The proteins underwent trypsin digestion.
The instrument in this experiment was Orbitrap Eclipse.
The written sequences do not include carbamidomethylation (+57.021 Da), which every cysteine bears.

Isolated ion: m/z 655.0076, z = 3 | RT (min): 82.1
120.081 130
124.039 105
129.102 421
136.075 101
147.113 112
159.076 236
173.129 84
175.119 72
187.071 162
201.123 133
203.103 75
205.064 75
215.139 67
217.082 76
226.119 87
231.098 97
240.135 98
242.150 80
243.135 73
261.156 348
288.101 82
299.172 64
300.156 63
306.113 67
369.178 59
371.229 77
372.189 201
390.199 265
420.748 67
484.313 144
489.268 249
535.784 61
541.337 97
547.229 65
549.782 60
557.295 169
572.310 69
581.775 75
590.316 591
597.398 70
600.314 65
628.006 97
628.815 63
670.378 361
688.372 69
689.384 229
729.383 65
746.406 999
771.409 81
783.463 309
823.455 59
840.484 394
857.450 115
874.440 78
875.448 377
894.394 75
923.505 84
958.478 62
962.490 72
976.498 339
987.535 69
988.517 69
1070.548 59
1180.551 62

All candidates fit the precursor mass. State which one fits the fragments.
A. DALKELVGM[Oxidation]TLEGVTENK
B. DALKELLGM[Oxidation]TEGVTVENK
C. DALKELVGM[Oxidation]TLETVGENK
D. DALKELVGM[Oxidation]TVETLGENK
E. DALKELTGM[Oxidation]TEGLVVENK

DALKELLGM[Oxidation]TEGVTVENK, choice B. Matched ions (b and y): 8 for A, 17 for B, 7 for C, 7 for D and 9 for E.

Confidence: 99%
Peak annotations: {"129.102": "y1-H2O", "147.113": "y1", "159.076": "a2", "173.129": "internal-VT-CO", "187.071": "b2", "201.123": "internal-VT", "203.103": "internal-TE-CO", "205.064": "internal-GM[Oxidation]", "215.139": "internal-EL-CO", "231.098": "internal-TE", "243.135": "internal-EL", "261.156": "y2", "288.101": "internal-GM[Oxidation]T-H2O", "300.156": "b3", "306.113": "internal-GM[Oxidation]T", "371.229": "internal-LKE", "372.189": "y3-H2O", "390.199": "y3", "420.748": "b8++", "484.313": "internal-LKEL", "489.268": "y4", "535.784": "b10-H2O++", "557.295": "b5", "572.310": "y5-H2O", "581.775": "y11-H2O++", "590.316": "y5", "628.815": "b12-H2O++", "670.378": "b6", "689.384": "y6", "729.383": "y7-NH3", "746.406": "y7", "783.463": "b7", "823.455": "b8-NH3", "840.484": "b8", "875.448": "y8", "958.478": "y9-H2O", "976.498": "y9", "1070.548": "b10-H2O", "1180.551": "y11"}